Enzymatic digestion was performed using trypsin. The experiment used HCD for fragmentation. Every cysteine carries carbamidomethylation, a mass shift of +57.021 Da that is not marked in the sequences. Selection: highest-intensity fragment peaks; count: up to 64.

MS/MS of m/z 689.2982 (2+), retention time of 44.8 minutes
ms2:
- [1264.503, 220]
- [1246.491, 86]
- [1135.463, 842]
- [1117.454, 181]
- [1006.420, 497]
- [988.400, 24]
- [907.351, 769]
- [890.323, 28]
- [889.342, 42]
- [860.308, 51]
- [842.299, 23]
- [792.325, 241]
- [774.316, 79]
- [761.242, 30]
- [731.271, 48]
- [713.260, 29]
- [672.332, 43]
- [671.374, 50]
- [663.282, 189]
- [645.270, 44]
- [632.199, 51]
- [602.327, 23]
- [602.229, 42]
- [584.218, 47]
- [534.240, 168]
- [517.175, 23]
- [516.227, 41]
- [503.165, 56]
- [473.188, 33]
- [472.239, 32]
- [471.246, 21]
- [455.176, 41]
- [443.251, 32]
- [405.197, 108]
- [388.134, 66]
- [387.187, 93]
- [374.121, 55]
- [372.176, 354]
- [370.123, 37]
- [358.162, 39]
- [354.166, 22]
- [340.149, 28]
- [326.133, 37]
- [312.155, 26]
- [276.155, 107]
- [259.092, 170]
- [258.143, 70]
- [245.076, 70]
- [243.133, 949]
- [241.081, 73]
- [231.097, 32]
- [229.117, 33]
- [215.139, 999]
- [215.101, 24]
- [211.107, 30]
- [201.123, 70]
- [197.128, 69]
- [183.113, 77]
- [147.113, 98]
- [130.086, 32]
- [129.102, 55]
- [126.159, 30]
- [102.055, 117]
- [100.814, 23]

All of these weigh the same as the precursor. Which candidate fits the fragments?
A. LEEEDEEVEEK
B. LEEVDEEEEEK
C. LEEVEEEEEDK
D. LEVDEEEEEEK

(B)
For the b and y ions, the match counts are 8 for A, 13 for B, 8 for C and 9 for D.

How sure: 99%
Assigned peaks:
102.055  imm. E
129.102  y1-H2O
130.086  y1-NH3
147.113  y1
201.123  int EV-CO
211.107  int EV-H2O
215.101  int VD
215.139  a2
229.117  int EV
231.097  int EE-CO
241.081  int EE-H2O
243.133  b2
245.076  int DE
258.143  y2-H2O
259.092  int EE
276.155  y2
340.149  int EEV-H2O
354.166  b3-H2O
358.162  int EEV
370.123  int EEE-H2O
372.176  b3
374.121  int DEE
387.187  y3-H2O
388.134  int EEE
405.197  y3
443.251  a4
471.246  b4
473.188  int EEVD
503.165  int DEEE
516.227  y4-H2O
517.175  int EEEE
534.240  y4
645.270  y5-H2O
663.282  y5
774.316  y6-H2O
792.325  y6
889.342  y7-H2O
890.323  y7-NH3
907.351  y7
988.400  y8-H2O
1006.420  y8
1117.454  y9-H2O
1135.463  y9
1246.491  y10-H2O
1264.503  y10